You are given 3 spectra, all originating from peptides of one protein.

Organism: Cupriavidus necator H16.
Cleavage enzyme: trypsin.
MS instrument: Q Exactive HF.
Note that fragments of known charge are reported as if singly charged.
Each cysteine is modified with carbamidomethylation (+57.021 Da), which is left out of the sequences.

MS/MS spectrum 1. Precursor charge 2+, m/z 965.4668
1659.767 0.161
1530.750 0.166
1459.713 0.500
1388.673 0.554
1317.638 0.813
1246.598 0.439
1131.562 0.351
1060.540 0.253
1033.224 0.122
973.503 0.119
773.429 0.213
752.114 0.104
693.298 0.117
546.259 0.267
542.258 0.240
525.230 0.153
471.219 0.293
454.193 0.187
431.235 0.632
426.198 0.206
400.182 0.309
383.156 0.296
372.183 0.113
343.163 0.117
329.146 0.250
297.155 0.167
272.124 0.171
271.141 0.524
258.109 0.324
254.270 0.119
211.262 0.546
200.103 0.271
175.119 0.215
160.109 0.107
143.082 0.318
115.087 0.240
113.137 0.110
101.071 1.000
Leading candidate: AAQEAAAADASAEKVDAANR (0.99)
Peak annotations:
immonium Q: 101.071
y13: 1317.638
y4: 431.235
y14: 1388.673
b3: 271.141
y15: 1459.713
y12: 1246.598
y11: 1131.562
internal-QE: 258.109
b2: 143.082
b4: 400.182
b4-NH3: 383.156
b5: 471.219
internal-AQ: 200.103
y5: 546.259
y10: 1060.540
internal-AQE: 329.146
a2: 115.087
b6: 542.258
y1: 175.119
y7: 773.429
b5-NH3: 454.193
internal-EAA: 272.124
y16: 1530.750
y17: 1659.767
b6-NH3: 525.230
y9: 973.503
internal-EAAA: 343.163

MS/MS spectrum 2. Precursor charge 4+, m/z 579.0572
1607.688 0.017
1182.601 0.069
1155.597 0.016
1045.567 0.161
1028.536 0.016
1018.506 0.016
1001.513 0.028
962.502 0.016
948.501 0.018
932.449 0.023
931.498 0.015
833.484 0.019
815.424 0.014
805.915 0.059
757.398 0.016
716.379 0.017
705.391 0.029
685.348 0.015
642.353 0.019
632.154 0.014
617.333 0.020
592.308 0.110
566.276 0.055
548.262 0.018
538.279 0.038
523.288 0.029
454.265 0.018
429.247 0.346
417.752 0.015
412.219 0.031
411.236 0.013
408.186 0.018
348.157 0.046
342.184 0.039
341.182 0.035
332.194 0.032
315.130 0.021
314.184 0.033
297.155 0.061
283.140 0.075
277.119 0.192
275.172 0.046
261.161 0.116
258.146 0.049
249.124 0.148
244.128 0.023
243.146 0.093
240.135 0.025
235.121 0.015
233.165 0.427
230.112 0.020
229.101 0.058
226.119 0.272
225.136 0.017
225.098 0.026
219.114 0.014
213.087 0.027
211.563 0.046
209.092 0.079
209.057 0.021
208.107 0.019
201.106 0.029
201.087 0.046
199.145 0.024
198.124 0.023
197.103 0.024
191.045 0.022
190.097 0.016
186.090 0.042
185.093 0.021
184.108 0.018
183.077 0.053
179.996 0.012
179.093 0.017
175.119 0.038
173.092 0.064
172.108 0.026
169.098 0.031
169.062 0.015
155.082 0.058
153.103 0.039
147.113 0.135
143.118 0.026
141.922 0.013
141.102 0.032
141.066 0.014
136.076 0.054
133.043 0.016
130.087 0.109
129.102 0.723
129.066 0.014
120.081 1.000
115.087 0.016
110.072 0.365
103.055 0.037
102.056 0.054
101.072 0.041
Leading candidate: IFEANKPMLSHPDKIYPGQK (0.99)
Peak annotations:
immonium F: 120.081
y1-H2O: 129.102
a2: 233.165
immonium H: 110.072
y4: 429.247
internal-FE: 277.119
y9: 1045.567
internal-FE-CO: 249.124
y1: 147.113
b2: 261.161
y5: 592.308
y1-NH3: 130.087
b2-H2O: 243.146
internal-PGQ: 283.140
internal-EA-CO: 173.092
y14²⁺: 805.915
internal-PG: 155.082
internal-PM: 229.101
internal-PMLSH: 566.276
immonium E: 102.056
immonium Y: 136.076
internal-EA-H2O: 183.077
y2-NH3: 258.146
internal-FEA: 348.157
internal-EA: 201.087
y2: 275.172
immonium Q: 101.072
internal-PML: 342.184
internal-PDK: 341.182
y3-H2O: 314.184
y3: 332.194
y4-NH3: 412.219
y6: 705.391
y9²⁺: 523.288
internal-PM-CO: 201.106
internal-PD: 213.087
internal-SH: 225.098
internal-SH-CO: 197.103
internal-DK: 244.128
internal-EAN: 315.130
internal-PD-CO: 185.093
internal-PDKIY: 617.333
y7: 833.484
internal-PDKI: 454.265
y8: 948.501
y17²⁺: 962.502
y9-NH3: 1028.536
y13²⁺: 757.398
y18-NH3²⁺: 1018.506
y8-NH3: 931.498
internal-HP: 235.121
y4-H2O: 411.236

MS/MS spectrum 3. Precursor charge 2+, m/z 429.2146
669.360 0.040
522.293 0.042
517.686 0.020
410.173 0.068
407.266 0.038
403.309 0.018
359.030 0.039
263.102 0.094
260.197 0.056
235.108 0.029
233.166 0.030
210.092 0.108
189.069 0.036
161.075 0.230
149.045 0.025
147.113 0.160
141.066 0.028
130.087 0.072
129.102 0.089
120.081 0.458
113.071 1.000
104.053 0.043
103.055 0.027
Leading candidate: GMFDFIK (0.99)
Peak annotations:
immonium F: 120.081
a2: 161.075
y1: 147.113
internal-FD: 263.102
y1-H2O: 129.102
y1-NH3: 130.087
internal-FDF: 410.173
y2: 260.197
immonium M: 104.053
y4: 522.293
y5: 669.360
y3: 407.266
b2: 189.069
internal-FD-CO: 235.108

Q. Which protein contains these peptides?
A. Potassium binding protein Kbp (lysM, Q0KCT9).

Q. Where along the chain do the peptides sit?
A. GMFDFIK (2-8), AAQEAAAADASAEKVDAANR (22-41), IFEANKPMLSHPDKIYPGQK (141-160).

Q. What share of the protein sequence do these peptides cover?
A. 28% of the sequence (47 out of 167 residues).